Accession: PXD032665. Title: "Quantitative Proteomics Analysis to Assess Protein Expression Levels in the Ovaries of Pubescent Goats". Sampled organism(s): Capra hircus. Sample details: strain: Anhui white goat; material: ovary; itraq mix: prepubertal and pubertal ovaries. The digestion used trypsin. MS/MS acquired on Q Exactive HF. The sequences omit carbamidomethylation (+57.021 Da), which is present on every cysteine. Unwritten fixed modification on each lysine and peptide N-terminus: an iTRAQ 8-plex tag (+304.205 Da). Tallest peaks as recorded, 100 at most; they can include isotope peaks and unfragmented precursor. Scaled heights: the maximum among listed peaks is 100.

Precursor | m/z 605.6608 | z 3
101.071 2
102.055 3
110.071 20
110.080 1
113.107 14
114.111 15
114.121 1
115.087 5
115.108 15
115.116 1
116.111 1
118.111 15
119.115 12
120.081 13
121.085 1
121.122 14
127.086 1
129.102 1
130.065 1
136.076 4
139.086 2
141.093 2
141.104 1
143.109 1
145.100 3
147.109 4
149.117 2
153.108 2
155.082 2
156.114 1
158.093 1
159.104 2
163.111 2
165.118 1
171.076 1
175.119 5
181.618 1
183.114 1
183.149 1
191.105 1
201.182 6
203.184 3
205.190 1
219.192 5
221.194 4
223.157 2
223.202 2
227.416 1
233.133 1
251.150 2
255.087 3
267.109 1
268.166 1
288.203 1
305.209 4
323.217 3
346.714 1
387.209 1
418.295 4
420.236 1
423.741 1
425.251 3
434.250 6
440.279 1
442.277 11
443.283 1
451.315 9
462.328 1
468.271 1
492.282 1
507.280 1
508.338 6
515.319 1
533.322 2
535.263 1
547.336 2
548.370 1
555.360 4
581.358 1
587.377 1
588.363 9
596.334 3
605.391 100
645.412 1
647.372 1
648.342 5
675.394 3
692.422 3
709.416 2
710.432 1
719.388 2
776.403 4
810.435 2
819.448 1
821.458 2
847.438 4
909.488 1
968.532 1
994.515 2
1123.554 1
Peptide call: EVDAGAFEHLPGLR
Match confidence: 0.99
Calculated monoisotopic mass: 1813.9630 Da
Precursor mass error: -1.3 ppm
Intensity explained: 42%
Species: Capra hircus
Neutral mass: 1813.961 Da
Stretches of unproven order: P11-G12
Marked peaks: 102.055 -> Imm-E | 110.071 -> Imm-H | 113.107 -> tag reporter | 114.111 -> tag reporter | 114.121 -> tag reporter | 115.108 -> tag reporter | 115.116 -> tag reporter | 116.111 -> tag reporter | 118.111 -> tag reporter | 119.115 -> tag reporter | 121.122 -> tag reporter | 158.093 -> y1-NH3 | 175.119 -> y1 | 268.166 -> internal-LPG | 288.203 -> y2 | 346.714 -> y6 2+ | 425.251 -> y4-NH3 | 434.250 -> b1 | 442.277 -> y4 | 443.283 -> y4 isotope | 515.319 -> b2-H2O | 533.322 -> b2 | 555.360 -> y5 | 648.342 -> b3 | 675.394 -> y6-NH3 | 692.422 -> y6 | 719.388 -> b4 | 776.403 -> b5 | 819.448 -> a6 | 821.458 -> y7 | 847.438 -> b6 | 968.532 -> y8 | 994.515 -> b7 | 1123.554 -> b8